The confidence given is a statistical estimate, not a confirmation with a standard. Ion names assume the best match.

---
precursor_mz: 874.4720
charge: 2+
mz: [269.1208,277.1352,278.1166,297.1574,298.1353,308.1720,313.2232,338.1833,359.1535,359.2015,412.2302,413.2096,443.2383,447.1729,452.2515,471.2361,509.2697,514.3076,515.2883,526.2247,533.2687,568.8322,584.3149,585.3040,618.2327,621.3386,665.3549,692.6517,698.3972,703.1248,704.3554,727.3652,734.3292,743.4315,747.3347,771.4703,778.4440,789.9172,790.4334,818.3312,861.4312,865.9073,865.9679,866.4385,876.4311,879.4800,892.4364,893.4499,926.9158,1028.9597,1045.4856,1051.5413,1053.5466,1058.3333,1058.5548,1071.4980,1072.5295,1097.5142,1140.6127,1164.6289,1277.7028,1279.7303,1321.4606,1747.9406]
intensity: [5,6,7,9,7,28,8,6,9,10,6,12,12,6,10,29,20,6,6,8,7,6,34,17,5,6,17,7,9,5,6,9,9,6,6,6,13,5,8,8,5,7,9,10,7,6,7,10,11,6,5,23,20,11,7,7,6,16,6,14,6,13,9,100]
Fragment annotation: 1747.9406: p; 584.3149: b5; 471.2361: b4; 308.1720: b3; 1051.5413: y11; 509.2697: y5; 665.3549: y7; 1164.6289: y12; 778.4440: y8; 443.2383: a4; 452.2515: y4; 865.9679: p-NH3^2; 879.4800: y9; 1277.7028: y13; 1140.6127: b11
Proposed sequence: IGHYILGDTLGVGTFGK
Estimated probability: 99%
Next best: n/a
Formula: C81H126N20O23
Monoisotopic mass: 1746.9305 Da
Share of listed intensity explained: 45%
Bonds covered: 10 of 16
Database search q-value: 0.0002
Protein match: 5'-AMP-activated protein kinase catalytic subunit alpha-1 (PRKAA1, Q13131)
Protein positions: 24-40
Species: Homo sapiens
Measured neutral mass: 1746.929 Da

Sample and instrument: Taxon: Homo sapiens. Proteins were cut into peptides with trypsin. Data acquired on timsTOF Pro. Charge deconvolution was applied to those fragments whose charge was readable.